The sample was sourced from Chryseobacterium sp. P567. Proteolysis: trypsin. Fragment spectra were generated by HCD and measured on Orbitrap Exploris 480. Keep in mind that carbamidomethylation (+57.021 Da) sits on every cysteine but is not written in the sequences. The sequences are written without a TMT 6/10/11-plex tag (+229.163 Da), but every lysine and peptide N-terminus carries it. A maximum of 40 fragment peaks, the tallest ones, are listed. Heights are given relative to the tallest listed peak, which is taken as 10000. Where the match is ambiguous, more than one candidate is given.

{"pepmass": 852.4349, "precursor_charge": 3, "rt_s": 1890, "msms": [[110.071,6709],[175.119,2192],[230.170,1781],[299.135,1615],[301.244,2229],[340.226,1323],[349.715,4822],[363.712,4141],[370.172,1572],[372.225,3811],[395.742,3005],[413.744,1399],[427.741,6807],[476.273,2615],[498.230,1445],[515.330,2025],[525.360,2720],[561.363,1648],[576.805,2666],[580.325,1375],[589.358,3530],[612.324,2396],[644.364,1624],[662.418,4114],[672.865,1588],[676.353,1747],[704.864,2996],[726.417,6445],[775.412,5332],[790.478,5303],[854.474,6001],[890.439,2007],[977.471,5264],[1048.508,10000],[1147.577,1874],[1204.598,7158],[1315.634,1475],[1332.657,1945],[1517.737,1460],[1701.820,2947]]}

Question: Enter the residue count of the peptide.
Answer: 22 amino acid residues.

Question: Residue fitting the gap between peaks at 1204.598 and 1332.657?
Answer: The distance between the peaks is 128.059, which fits the residue mass of glutamine (Q), 128.059.

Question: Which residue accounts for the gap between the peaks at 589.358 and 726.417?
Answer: Between the peaks lies a gap of 137.059, matching histidine (H), for which the residue mass is 137.059.

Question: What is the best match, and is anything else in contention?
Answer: VM[+15.9949]IHQPSGGAQGVASDMEINLR
Reliability: confident, 99%

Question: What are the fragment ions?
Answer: {"1048.508": "y9", "1204.598": "y11", "427.741": "b5^2+", "110.071": "immonium H", "726.417": "b4", "854.474": "b5", "775.412": "y6", "790.478": "b5-CH4SO", "977.471": "y8", "363.712": "b4^2+", "662.418": "b4-CH4SO", "589.358": "b3", "704.864": "b12^2+", "1701.820": "y17", "525.360": "b3-CH4SO", "576.805": "b9^2+", "476.273": "b2", "612.324": "b10^2+", "301.244": "a1", "175.119": "y1", "515.330": "y4", "890.439": "y7", "1332.657": "y12", "1147.577": "y10", "230.170": "whole tag", "676.353": "b11^2+", "561.363": "a3", "299.135": "internal PSGG", "370.172": "internal QPSG", "1315.634": "y12-NH3", "1517.737": "y15", "498.230": "internal PSGGAQ"}

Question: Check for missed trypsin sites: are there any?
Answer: There are none.

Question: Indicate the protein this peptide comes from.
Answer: ATP-dependent Clp protease proteolytic subunit (clpP, A0A0N0ZYY9, Chryseobacterium indologenes), residues 151 to 172; number of other genes with the same peptide: 1.